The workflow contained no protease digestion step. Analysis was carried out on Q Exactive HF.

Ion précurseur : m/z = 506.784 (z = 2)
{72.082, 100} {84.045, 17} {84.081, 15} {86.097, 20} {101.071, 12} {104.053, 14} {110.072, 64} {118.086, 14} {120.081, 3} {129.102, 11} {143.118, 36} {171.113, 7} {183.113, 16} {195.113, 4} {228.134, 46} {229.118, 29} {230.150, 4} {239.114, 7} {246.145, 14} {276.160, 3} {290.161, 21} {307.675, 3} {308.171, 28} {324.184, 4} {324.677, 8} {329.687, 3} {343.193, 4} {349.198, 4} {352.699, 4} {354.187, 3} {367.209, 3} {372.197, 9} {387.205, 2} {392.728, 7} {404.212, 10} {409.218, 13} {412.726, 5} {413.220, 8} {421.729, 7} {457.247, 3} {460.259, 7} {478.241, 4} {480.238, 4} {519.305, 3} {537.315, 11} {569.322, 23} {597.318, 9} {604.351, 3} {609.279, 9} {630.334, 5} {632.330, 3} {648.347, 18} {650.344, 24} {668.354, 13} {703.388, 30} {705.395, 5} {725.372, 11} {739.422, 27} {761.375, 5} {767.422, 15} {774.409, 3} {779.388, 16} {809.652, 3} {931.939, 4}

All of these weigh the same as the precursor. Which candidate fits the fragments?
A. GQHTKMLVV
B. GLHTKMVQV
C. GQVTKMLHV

B, GLHTKMVQV. Ion matches (b and y): 1 for A, 11 for B and 1 for C.

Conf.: high, 99%
Fragment assignments: {"72.082": "Imm-V", "110.072": "Imm-H", "228.134": "y(2)-H2O", "143.118": "a(2)", "229.118": "y(2)-NH3", "308.171": "b(3)", "650.344": "b(6)-H2O", "290.161": "b(3)-H2O", "86.097": "Imm-L/I", "84.045": "Imm-Q-NH3", "84.081": "Imm-K-NH3", "767.422": "b(7)", "246.145": "y(2)", "118.086": "y(1)", "104.053": "Imm-M", "409.218": "b(4)", "668.354": "b(6)", "101.071": "Imm-Q", "537.315": "b(5)", "413.220": "y(7)-NH3(2+)", "421.729": "y(7)(2+)", "239.114": "int(HT)", "460.259": "int(TKMV)", "171.113": "b(2)", "705.395": "y(6)", "412.726": "y(7)-H2O(2+)", "349.198": "int(HTK-H2O)", "230.150": "int(TK)", "367.209": "int(HTK)", "604.351": "y(5)", "519.305": "b(5)-H2O"}